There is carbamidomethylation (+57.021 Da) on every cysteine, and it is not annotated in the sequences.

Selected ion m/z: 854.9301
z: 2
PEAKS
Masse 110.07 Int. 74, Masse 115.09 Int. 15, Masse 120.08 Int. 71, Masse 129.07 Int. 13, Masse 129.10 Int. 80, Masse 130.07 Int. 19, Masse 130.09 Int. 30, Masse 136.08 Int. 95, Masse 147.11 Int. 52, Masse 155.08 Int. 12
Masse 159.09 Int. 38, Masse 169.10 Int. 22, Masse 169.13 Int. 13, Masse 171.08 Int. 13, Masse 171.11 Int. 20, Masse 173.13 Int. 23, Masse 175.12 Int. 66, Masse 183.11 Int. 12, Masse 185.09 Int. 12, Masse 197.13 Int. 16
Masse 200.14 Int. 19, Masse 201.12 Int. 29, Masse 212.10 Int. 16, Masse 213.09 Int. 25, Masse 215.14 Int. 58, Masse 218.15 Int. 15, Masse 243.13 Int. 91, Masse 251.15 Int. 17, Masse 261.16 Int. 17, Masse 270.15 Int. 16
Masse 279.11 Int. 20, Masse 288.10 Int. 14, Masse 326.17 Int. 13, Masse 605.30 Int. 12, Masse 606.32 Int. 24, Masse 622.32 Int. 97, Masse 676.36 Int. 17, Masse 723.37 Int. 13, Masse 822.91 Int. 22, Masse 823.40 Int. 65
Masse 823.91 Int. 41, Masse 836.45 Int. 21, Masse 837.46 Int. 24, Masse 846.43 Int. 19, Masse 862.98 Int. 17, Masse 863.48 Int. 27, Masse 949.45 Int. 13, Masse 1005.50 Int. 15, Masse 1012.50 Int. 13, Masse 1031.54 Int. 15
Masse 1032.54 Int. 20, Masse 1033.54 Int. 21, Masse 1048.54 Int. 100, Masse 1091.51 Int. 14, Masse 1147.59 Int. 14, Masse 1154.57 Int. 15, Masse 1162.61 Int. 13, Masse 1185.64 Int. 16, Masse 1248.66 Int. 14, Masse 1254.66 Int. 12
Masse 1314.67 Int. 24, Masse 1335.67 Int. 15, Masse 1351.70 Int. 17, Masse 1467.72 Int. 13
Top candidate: LEMSSLPDLTP[Oxidation]TFNK (leaning)
Precursor neutral mass: 1707.846 Da
Ions assigned: 120.08: F immonium; 129.10: y1-H2O; 130.09: y1-NH3; 147.11: y1; 215.14: a2; 243.13: b2; 261.16: y2; 326.17: int LPD; 605.30: y5-NH3; 622.32: y5; 723.37: y6; 836.45: y7; 846.43: precursor-NH3^2; 1048.54: y9; 1248.66: y11; 1335.67: y12

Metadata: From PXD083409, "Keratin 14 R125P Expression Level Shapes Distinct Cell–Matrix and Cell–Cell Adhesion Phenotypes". The sample was sourced from Homo sapiens. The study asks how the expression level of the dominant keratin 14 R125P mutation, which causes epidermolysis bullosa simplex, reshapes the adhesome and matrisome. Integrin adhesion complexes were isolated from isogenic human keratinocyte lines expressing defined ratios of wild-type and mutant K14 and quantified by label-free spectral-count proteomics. Peptides were generated by digestion with trypsin. Instrument for these spectra: Q Exactive HF.